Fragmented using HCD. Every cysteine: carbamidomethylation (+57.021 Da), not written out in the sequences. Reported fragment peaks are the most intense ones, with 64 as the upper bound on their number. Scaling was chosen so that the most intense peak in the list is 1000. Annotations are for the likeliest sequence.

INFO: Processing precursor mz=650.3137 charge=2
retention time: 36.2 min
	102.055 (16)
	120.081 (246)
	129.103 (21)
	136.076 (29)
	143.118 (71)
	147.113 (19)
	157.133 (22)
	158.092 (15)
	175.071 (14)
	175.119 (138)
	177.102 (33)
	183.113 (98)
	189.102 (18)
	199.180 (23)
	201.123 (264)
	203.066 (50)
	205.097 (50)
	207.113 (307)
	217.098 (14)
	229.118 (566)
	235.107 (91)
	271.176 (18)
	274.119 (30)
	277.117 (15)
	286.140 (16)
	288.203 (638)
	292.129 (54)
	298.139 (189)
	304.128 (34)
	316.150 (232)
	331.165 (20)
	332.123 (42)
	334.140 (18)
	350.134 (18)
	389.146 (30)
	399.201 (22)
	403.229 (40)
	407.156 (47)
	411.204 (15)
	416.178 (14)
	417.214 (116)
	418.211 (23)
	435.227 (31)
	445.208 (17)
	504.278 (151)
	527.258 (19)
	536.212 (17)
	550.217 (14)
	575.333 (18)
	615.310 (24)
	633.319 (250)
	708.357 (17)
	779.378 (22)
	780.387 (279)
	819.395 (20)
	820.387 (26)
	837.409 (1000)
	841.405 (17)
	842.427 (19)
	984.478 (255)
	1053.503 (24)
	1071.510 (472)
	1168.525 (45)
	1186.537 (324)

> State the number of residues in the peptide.
Peptide length = 11 residues.

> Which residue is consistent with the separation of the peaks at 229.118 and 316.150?
The interval measures 87.032 and matches serine (S), residue mass 87.032.

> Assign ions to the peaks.
y1 (175.119) | y2 (288.203) | y3 (403.229) | y4 (504.278) | y5 (633.319) | y6 (780.387) | y7 (837.409) | y8 (984.478) | y9 (1071.510) | y10 (1186.537) | b2 (229.118) | b3 (316.150) | y1-NH3 (158.092) | y2-NH3 (271.176) | y5-H2O (615.310) | y7-H2O (819.395) | y7-NH3 (820.387) | y9-H2O (1053.503) | y9-H2O^2 (527.258) | y10-H2O (1168.525) | b3-H2O (298.139) | b4-H2O (445.208) | a2 (201.123) | internal DS-CO (175.071) | internal FG-CO (177.102) | internal DS (203.066) | internal FG (205.097) | internal SF-CO (207.113) | internal SF-H2O (217.098) | internal SF (235.107) | internal SFG-H2O (274.119) | internal FE (277.117) | internal SFG (292.129) | internal DSF-H2O (332.123) | internal GFE (334.140) | internal DSF (350.134) | internal DSFG (407.156) | immonium E (102.055) | immonium F (120.081)

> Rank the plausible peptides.
IDSFGFETDLR
Conf.: 99%

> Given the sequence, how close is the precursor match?
Theory gives m/z 650.3144; the error is then -1.1 ppm.

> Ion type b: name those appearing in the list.
b2 and b3.

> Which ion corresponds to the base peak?
The signal at m/z 837.409 corresponds to y7, namely the last 7 residues (GFETDLR), charge 1+.